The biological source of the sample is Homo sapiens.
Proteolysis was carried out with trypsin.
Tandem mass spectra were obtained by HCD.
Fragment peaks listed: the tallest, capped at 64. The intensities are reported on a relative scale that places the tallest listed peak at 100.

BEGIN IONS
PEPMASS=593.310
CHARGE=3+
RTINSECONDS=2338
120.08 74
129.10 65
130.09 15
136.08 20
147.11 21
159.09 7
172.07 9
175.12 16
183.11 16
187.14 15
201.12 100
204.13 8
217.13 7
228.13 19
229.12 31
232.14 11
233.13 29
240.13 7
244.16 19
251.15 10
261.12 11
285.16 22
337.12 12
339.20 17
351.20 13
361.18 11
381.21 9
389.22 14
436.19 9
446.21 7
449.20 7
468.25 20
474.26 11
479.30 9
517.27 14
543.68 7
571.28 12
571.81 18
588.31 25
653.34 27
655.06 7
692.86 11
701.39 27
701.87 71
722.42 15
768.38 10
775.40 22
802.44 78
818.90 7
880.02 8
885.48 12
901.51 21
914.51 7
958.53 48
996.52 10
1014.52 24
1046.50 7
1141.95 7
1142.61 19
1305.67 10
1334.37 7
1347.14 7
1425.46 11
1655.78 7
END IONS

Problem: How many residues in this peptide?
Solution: 14 residues in total.

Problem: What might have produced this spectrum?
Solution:
  DLFPYKEYKDKFGK (prob. 99%)

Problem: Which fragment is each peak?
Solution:
m/z 120.08: immonium F
m/z 129.10: y(1)-H2O
m/z 130.09: y(1)-NH3
m/z 136.08: immonium Y
m/z 147.11: y(1)
m/z 201.12: a(2)
m/z 204.13: y(2)
m/z 229.12: b(2)
m/z 233.13: internal-PY-CO
m/z 261.12: internal-PY
m/z 351.20: y(3)
m/z 389.22: internal-PYK
m/z 468.25: y(11)^3
m/z 479.30: y(4)
m/z 517.27: y(12)^3
m/z 571.81: y(9)^2
m/z 653.34: y(10)^2
m/z 692.86: y(11)-H2O^2
m/z 701.87: y(11)^2
m/z 722.42: y(6)
m/z 775.40: y(12)^2
m/z 885.48: y(7)
m/z 996.52: y(8)-H2O
m/z 1014.52: y(8)
m/z 1142.61: y(9)
m/z 1305.67: y(10)